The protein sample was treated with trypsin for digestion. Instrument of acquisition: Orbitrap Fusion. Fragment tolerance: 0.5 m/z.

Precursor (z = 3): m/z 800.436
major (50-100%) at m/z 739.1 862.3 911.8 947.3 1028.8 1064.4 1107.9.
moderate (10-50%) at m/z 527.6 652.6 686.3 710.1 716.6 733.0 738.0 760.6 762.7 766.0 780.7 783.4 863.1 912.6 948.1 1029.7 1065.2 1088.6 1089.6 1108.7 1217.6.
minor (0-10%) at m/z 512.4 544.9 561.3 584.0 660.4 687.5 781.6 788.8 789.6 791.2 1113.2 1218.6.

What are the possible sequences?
{"NASAYAVYQQHLATRPLQVLR": "very strong"}

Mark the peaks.
y(9)++ 527.6
y(10)++ 584.0
y(11)++ 652.6
y(12)++ 716.6
y(13)++ 780.7
y(14)++ 862.3
y(15)++ 911.8
y(16)++ 947.3
y(17)++ 1028.8
y(17)+++ 686.3
y(18)++ 1064.4
y(19)++ 1107.9
y(19)+++ 739.1
y(20)+++ 762.7
b(20)++ 1113.2
b(6)-NH3 561.3
b(7)-NH3 660.4

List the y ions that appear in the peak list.
y9, y10, y11, y12, y13, y14, y15, y16, y17, y18, y19 and y20.

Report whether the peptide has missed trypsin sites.
Zero missed sites.